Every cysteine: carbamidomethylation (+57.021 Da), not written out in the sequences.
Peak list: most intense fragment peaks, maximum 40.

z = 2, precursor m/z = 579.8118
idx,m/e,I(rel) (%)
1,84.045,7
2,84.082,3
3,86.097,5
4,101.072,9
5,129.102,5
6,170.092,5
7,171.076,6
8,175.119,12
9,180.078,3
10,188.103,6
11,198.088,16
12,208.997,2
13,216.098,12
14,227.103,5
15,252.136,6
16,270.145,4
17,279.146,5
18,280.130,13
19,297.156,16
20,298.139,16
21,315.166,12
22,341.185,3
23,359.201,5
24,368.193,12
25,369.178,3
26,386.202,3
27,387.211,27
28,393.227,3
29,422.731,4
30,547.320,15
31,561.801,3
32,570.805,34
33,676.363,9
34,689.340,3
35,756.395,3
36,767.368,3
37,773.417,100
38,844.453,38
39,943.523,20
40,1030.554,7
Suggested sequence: QSVAPESTALR
Estimated confidence: firm, 99%
Mods: none; Chemical formula: C48H83N15O18; Precursor mass error: +4.3 ppm; Matched intensity: 84%; Backbone bonds with an ion: 7 of 10; Observed mass: 1157.609 Da
Ion assignments: 84.045 (Imm-E-H2O), 86.097 (Imm-L/I), 101.072 (a1), 175.119 (y1), 188.103 (a2), 198.088 (b2-H2O), 216.098 (b2), 227.103 (int PE), 297.156 (b3-H2O), 298.139 (b3-NH3), 315.166 (b3), 368.193 (b4-H2O), 369.178 (b4-NH3), 386.202 (b4), 387.211 (y7^2), 422.731 (y8^2), 547.320 (y5), 570.805 (prec-H2O^2), 676.363 (y6), 756.395 (y7-NH3), 773.417 (y7), 844.453 (y8), 943.523 (y9), 1030.554 (y10)

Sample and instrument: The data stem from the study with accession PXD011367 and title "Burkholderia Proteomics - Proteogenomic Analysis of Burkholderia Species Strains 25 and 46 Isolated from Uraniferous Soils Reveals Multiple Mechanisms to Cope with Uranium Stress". Sample origin: Burkholderia sp. H5.7(2011). The sample: strain: SRS-46; genome: SAMN08567954; material: cells; treatment: uranyl nitrate; dose: 1000 µM uranium; time: 1 day; medium: 4 M medium with 0.04% yeast extract. Proteins were cut into peptides with trypsin. These spectra were measured on Q Exactive.